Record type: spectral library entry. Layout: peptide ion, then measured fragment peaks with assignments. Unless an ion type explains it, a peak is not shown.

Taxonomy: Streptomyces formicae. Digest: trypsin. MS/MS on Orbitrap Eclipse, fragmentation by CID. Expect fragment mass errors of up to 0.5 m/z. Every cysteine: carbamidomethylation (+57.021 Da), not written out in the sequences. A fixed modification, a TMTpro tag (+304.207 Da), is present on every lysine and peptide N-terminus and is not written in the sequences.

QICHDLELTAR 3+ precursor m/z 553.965
422.22; 179 [b4++]
433.20; 243 [b1+]
460.30; 258 [y4+]
477.78; 428 [y8++]
479.69; 1000 [b5++]
518.37; 279 [a2+]
536.25; 812 [b6++]
548.09; 456 [prec-H2O+++]
589.36; 508 [y5+]
600.80; 469 [b7++]
702.41; 490 [y6+]
706.42; 429 [b3+]
817.38; 662 [y7+]
818.39; 174 [y7+ isotope]
954.45; 166 [y8+]
Estimated confidence: 99%

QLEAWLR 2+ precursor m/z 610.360
175.16; 95 [y1+]
405.21; 48 [a1+]
433.21; 273 [b1+]
457.25; 69 [y3-NH3+]
474.37; 48 [y3+]
545.34; 1000 [y4+]
546.26; 188 [y4+ isotope]
601.30; 287 [prec-H2O++]
647.40; 54 [a3+]
674.34; 94 [y5+]
675.48; 978 [b3+]
746.46; 556 [b4+]
787.50; 293 [y6+]
915.57; 72 [b5-NH3+]
932.50; 439 [b5+]
933.48; 66 [b5+ isotope]
1045.64; 636 [b6+]
1046.62; 71 [b6+ isotope]
Estimated confidence: 99%

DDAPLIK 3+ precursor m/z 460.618
282.67; 148 [y2++]
352.16; 490 [b4++]
387.70; 231 [y4++]
408.74; 510 [b5++]
433.29; 47 [y1-H2O+]
451.34; 1000 [y1+]
452.28; 258 [y1+ isotope]
465.23; 33 [b6++]
564.41; 314 [y2+]
565.38; 144 [y2+ isotope]
606.28; 200 [b3+]
607.32; 90 [b3+ isotope]
677.54; 21 [y3+]
816.45; 331 [b5+]
817.43; 220 [b5+ isotope]
Estimated confidence: 95%